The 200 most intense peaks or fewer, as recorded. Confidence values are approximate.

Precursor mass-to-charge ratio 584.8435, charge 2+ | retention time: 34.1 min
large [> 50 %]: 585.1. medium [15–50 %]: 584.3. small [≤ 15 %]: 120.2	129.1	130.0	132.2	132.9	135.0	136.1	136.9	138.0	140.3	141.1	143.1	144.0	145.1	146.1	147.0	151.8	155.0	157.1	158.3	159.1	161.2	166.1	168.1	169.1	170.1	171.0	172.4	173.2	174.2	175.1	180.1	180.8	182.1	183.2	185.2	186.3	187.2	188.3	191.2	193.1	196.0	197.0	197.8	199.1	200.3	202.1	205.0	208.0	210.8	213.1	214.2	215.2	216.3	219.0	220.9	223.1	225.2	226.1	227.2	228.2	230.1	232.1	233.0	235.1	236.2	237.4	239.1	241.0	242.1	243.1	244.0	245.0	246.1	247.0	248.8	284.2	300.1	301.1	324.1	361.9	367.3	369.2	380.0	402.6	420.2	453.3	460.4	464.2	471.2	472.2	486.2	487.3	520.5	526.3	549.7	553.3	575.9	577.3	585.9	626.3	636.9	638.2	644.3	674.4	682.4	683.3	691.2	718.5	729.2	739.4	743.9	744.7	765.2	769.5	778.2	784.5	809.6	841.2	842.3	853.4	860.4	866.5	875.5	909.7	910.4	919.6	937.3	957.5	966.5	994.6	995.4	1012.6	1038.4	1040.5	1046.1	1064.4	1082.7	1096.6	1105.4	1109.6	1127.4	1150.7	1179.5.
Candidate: ELGLIRPSAGR
P(correct): 0.99
PTMs: none; Theoretical neutral mass: 1167.6724 Da; Matched intensity: 17%; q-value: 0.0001; Protein: DUF4007 domain-containing protein (MSMEG_1243, A0QRU6)
Peak assignments: 157.1: y1-18, 175.1: y1, 215.2: a2, 225.2: b2-18, 232.1: y2, 243.1: b2, 300.1: b3, 487.3: y5, 520.5: y10(2+), 526.3: b5, 575.9: precursor-18(2+), 682.4: b6, 866.5: b8, 919.6: b9-18, 994.6: b10, 995.4: b10 13C

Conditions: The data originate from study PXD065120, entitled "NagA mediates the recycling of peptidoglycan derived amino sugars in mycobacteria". Sample from Mycolicibacterium smegmatis. The enzyme used for digestion was trypsin. These spectra were measured on Orbitrap Fusion. Fragment tolerance: 0.5 m/z.